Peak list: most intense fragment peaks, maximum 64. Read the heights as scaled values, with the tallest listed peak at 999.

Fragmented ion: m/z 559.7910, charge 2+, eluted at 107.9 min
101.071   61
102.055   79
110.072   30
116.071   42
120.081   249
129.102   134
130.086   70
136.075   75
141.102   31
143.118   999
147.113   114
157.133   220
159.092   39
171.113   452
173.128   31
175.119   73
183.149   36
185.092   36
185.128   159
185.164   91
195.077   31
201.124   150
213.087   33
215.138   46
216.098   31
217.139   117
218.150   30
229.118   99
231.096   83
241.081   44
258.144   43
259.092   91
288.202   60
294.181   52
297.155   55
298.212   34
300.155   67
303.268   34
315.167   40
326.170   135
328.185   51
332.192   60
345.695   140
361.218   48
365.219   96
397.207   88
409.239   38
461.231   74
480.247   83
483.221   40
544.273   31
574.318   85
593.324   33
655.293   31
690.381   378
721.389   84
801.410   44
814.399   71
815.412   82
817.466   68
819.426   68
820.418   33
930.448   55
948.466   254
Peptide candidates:
1) AVEEPLN[Deamidated]AFK: 99%
Modified residues: deamidation on N7 | Elemental formula: C51H79N11O17 | Calculated monoisotopic mass: 1117.5655 Da | Precursor mass error: +1.7 ppm | Bonds covered: 8 of 9 | Protein's organism: Homo sapiens | Stretches of unproven order: A1-V2
Fragment matches: 102.055: E immonium, 120.081: F immonium, 129.102: y1-H2O, 130.086: y1-NH3, 143.118: a2, 147.113: y1, 171.113: b2, 201.124: int(VE-CO), 229.118: int(VE), 231.096: int(EE-CO), 241.081: int(EE-H2O), 259.092: int(EE), 294.181: y2, 300.155: b3, 326.170: int(PLN[Deamidated]), 345.695: y6^2, 365.219: y3, 397.207: int(PLN[Deamidated]A), 480.247: y4, 544.273: int(PLN[Deamidated]AF), 593.324: y5, 690.381: y6, 801.410: y7-H2O, 819.426: y7, 930.448: y8-H2O, 948.466: y8

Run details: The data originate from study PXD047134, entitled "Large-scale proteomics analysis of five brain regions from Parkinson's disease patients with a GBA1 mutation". This sample is of Homo sapiens origin. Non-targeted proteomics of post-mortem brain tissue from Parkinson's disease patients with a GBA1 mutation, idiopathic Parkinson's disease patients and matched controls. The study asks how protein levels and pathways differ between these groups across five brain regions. Sample details: material: brain tissue; clinical group: control. Proteolysis was carried out with trypsin. Instrument = Q Exactive HF; fragmentation = HCD.